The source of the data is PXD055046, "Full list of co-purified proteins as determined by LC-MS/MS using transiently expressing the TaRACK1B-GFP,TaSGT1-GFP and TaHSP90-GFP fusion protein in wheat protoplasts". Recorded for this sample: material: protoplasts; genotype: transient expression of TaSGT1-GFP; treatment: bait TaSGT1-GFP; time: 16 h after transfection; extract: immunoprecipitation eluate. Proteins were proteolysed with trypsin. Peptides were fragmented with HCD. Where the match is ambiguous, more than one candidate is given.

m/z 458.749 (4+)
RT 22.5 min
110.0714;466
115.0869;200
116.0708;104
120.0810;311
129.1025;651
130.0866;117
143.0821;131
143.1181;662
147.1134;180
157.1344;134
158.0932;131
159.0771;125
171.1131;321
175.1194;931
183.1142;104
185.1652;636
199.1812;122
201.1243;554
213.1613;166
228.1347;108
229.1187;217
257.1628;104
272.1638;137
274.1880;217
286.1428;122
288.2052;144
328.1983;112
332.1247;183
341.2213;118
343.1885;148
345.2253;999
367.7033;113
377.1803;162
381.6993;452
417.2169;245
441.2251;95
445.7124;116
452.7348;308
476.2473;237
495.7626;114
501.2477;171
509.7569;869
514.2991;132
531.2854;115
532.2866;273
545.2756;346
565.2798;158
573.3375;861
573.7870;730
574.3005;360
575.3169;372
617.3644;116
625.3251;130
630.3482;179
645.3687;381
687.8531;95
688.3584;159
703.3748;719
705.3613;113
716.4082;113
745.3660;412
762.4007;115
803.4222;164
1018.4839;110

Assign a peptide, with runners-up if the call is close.
KPAEQAHAANAGLDIAVR
How sure: near certain, 99%

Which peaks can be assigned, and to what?
175.1194 -> y1, 274.1880 -> y2, 345.2253 -> y3, 573.3375 -> y5, 625.3251 -> b6, 762.4007 -> b7, 381.6993 -> b7 2+, 417.2169 -> b8 2+, 452.7348 -> b9 2+, 509.7569 -> b10 2+, 545.2756 -> b11 2+, 573.7870 -> b12 2+, 158.0932 -> y1-NH3, 257.1628 -> y2-NH3, 328.1983 -> y3-NH3, 745.3660 -> b7-NH3, 501.2477 -> b10-NH3 2+, 565.2798 -> b12-NH3 2+, 115.0869 -> int. AA-CO, 143.0821 -> int. AA, 143.1181 -> int. GL-CO, 171.1131 -> int. GL, 201.1243 -> int. LD-CO, 229.1187 -> int. LD, 286.1428 -> int. GLD, 110.0714 -> Imm-H
Likely co-fragmented peptide: VIQVVSDR (2+), giving 213.1613 -> b2, 341.2213 -> b3, 377.1803 -> y3, 476.2473 -> y4, 575.3169 -> y5, 703.3748 -> y6